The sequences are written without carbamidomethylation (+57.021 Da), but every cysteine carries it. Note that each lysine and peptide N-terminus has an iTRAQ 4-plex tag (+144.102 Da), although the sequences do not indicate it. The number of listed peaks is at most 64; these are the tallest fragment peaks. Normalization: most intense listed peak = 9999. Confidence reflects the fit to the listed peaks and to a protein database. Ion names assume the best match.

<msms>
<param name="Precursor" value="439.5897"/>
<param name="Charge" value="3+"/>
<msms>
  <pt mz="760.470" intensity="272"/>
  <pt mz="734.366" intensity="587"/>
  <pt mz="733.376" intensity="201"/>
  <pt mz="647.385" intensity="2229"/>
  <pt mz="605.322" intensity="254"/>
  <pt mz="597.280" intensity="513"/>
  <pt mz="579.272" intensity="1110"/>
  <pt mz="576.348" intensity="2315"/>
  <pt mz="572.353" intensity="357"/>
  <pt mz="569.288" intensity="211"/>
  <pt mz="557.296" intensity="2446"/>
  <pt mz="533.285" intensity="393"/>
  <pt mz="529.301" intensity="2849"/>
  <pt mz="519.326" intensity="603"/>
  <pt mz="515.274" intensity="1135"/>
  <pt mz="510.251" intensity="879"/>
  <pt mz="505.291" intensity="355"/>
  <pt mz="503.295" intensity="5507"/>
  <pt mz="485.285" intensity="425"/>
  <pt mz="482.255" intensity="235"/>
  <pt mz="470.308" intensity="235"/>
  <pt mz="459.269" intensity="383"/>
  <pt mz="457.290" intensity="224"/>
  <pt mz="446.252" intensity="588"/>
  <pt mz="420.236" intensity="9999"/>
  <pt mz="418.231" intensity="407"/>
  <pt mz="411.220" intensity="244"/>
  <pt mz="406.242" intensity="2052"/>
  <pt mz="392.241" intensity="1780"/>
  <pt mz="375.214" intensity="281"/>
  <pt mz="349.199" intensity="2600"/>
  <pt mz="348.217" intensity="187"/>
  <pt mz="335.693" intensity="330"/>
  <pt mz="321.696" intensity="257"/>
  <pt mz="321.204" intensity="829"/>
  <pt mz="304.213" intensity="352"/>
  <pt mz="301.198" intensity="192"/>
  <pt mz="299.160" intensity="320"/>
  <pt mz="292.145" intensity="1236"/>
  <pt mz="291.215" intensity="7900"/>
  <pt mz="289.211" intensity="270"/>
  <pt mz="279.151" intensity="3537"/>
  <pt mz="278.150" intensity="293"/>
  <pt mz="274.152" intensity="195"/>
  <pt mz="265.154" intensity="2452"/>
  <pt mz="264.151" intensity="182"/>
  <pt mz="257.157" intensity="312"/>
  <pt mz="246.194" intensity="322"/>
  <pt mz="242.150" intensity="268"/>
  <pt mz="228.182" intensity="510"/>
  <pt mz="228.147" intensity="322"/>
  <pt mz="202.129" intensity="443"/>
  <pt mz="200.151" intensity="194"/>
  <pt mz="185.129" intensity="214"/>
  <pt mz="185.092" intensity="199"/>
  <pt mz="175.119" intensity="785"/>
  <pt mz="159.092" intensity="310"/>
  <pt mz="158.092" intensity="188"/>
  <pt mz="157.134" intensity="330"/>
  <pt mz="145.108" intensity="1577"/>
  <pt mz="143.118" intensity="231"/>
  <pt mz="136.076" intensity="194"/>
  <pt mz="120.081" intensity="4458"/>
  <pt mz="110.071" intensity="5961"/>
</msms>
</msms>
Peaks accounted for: [(291.215, "y1"), (406.242, "y2"), (519.326, "y3"), (576.348, "y4"), (647.385, "y5"), (760.470, "y6"), (202.129, "b1"), (349.199, "b2"), (420.236, "b3"), (557.296, "b4"), (279.151, "b4 2+"), (335.693, "b5 2+"), (321.204, "a2"), (392.241, "a3"), (529.301, "a4"), (157.134, "internal LA-CO"), (185.129, "internal LA"), (242.150, "internal LAG"), (110.071, "Imm-H"), (120.081, "Imm-F"), (145.108, "intact tag")]
Shortlist:
  GFAHLAGLDK (99%)
Modifications: only the fixed ones; Elemental formula: C55[13C]6H97N15[15N]2O15; Organism: Mus musculus; Neutral mass: 1315.747 Da; Cleavage: one end was not made by the enzyme; Order taken from the database: none

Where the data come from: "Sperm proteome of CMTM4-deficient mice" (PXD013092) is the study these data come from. Species: Mus musculus. Sample details: material: sperm; itraq mix: Cmtm4 knockout and wild type. Enzyme: trypsin. Mass spectrometer used: Q Exactive.